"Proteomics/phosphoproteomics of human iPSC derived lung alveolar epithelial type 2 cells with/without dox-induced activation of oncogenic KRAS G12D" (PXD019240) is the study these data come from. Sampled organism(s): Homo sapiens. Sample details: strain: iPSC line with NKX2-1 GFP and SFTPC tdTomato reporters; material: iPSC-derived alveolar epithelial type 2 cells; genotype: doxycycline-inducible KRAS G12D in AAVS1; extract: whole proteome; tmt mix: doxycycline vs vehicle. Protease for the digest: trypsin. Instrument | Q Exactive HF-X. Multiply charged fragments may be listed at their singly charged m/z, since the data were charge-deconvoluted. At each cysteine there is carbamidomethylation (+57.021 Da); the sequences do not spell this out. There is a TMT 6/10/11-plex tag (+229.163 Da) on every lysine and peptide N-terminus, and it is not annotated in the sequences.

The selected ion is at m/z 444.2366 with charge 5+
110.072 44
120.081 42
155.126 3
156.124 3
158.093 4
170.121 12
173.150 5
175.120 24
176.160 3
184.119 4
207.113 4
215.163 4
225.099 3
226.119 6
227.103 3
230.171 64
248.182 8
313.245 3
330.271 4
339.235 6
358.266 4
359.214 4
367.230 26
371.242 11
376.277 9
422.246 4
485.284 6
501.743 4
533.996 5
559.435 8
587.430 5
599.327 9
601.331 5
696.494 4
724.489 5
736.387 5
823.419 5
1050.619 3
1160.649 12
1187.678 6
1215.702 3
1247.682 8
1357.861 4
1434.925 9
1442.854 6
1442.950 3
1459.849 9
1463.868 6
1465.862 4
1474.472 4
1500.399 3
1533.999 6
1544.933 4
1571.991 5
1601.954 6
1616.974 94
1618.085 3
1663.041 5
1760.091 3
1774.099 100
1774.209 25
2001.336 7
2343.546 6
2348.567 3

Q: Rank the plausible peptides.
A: HFSKSDSFSHNNPVR (99%)

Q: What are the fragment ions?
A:
110.07 imm. H
120.08 imm. F
158.09 y1-17
175.12 y1
184.12 b1^2
230.17 intact tag
339.24 a1
367.23 b1
371.24 y3
485.28 y4
599.33 y5
601.33 b3
736.39 y6
823.42 y7
1160.65 b6
1247.68 b7

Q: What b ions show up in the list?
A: b1, b3, b6 and b7.

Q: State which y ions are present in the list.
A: y1, y3, y4, y5, y6 and y7.

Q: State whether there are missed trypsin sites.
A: 1 missed, following K4.

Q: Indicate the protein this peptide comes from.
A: Histone-lysine N-methyltransferase KMT5B (KMT5B, Q4FZB7), residues 112 to 126.